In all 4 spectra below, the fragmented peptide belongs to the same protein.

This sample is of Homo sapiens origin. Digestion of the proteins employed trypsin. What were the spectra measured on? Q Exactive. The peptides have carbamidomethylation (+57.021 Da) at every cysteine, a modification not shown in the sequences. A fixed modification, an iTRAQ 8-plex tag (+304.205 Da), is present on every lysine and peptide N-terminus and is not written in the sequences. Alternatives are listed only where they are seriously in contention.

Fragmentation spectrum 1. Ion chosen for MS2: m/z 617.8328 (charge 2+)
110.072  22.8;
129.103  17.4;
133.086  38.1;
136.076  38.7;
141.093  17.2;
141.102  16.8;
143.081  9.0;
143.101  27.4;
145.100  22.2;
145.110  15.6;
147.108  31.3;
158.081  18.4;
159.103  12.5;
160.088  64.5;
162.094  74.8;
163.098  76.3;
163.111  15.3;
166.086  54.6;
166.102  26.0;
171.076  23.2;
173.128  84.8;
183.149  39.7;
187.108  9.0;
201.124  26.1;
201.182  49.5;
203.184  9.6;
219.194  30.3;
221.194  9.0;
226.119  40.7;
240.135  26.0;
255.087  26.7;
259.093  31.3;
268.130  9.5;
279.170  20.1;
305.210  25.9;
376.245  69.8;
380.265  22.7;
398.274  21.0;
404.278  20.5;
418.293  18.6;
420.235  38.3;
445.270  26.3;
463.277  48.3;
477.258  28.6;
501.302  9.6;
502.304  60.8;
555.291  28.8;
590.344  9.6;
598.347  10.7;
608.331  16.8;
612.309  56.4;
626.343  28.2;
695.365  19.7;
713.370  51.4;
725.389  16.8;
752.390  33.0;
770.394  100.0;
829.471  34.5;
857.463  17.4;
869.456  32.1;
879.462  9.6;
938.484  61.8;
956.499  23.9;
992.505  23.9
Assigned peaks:
y1 +F 166.086
y2 +L 279.170
b1 +A 376.245
b2 +S 463.277
b3 +Y 626.343
b4 +S 713.370
b5 +G 770.394
b6 +V 869.456
b7 +S 956.499
b2-H2O 445.270
b3-H2O 608.331
b4-H2O 695.365
b5-H2O 752.390
b7-H2O 938.484
a3 598.347
imm. Y 136.076
tag ion 305.210
Matches:
1. ASYSGVSLF (prob. 0.99)

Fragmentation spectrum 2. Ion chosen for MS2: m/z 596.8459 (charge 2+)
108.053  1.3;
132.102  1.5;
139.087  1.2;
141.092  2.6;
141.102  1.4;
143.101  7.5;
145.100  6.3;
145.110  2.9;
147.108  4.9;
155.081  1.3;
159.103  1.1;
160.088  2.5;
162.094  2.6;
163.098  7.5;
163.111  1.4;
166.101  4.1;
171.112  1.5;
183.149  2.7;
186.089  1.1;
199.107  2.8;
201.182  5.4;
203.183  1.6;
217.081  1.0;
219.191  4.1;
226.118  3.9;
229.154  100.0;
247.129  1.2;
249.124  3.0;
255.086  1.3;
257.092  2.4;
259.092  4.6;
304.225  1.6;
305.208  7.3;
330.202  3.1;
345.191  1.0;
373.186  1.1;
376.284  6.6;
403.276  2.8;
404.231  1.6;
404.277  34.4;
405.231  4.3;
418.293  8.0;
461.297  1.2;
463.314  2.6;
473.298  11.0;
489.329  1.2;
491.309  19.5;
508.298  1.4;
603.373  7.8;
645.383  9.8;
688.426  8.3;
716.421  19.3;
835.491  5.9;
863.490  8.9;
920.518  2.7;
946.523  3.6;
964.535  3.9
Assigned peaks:
y1 +L 132.102
y2 +P 229.154
y3 +T 330.202
b1 +V 404.277
b2 +S 491.309
b4 +PG 645.383
b5 +A 716.421
b6 +F 863.490
b7 +T 964.535
b2-H2O 473.298
b7-H2O 946.523
a1 376.284
a2 463.314
a5 688.426
a6 835.491
internal PG 155.081
internal TP-CO 171.112
internal TP 199.107
internal PGA 226.118
internal FT 249.124
internal PGAF 373.186
tag ion 305.208
Matches:
1. VSPGAFTPL (prob. 0.99)

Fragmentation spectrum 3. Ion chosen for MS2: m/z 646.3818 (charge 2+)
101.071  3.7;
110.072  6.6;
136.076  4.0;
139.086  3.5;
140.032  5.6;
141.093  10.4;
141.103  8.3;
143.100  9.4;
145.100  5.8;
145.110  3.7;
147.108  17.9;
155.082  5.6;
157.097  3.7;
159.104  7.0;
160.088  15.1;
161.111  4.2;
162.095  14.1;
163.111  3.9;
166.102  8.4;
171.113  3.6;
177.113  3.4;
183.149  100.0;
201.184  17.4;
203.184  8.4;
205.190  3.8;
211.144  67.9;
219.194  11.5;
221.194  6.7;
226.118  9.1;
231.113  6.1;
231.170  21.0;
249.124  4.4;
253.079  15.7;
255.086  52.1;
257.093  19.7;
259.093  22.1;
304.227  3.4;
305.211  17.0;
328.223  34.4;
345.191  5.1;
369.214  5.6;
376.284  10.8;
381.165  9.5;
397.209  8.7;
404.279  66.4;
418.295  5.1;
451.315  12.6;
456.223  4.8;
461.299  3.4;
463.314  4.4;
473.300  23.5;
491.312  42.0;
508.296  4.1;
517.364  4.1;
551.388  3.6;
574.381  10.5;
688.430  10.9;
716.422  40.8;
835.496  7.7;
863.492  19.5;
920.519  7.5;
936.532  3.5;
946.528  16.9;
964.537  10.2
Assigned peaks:
y2 +LV 231.170
y3 +P 328.223
b1 +V 404.279
b2 +S 491.312
b5 +PGA 716.422
b6 +F 863.492
b7 +T 964.537
b2-H2O 473.300
b7-H2O 946.528
a1 376.284
a2 463.314
a5 688.430
a6 835.496
internal PGA 226.118
tag ion 305.211
Matches:
1. VSPGAFTPLV (prob. 0.99)

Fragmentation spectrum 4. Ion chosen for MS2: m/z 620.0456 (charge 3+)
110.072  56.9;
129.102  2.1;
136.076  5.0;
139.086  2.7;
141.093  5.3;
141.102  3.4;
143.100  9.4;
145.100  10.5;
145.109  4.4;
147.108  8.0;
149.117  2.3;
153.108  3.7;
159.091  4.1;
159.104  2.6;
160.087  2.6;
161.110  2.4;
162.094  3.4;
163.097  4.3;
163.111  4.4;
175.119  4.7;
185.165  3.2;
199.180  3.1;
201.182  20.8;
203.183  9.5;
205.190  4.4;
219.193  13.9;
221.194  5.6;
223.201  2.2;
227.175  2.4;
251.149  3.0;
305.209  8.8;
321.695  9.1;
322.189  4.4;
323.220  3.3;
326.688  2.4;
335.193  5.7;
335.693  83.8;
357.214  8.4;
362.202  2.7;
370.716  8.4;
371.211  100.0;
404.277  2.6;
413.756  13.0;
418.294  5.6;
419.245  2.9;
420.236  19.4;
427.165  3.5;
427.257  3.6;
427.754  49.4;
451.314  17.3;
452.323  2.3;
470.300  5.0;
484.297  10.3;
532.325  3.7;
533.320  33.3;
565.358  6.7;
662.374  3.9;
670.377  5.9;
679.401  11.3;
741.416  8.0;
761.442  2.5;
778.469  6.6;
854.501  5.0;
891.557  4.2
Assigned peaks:
y1 +K 451.314
y2 +N 565.358
y3 +N 679.401
y4 +V 778.469
y5 +L 891.557
b1 +N[+0.9840] 420.236
b2 +L 533.320
b3 +H 670.377
b3(2+) 335.693
b4 +A 741.416
b4(2+) 371.211
b5 +L 854.501
b5(2+) 427.754
b6(2+) +I 484.297
y3-NH3 662.374
y4-NH3 761.442
b3-H2O(2+) 326.688
b4-H2O(2+) 362.202
b5-NH3(2+) 419.245
b7-NH3(2+) 532.325
internal LI-CO 199.180
internal LI 227.175
internal LH 251.149
imm. H 110.072
tag ion 305.209
Matches:
1. N[+0.9840]LHALILVNNK (prob. 0.99)

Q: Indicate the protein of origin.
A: Decorin (DCN, P07585).

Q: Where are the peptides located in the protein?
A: NLHALILVNNK (106-116), VSPGAFTPL (120-128), VSPGAFTPLV (120-129), ASYSGVSLF (322-330).

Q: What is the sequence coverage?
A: Out of 359 residues, 30; that is 8%.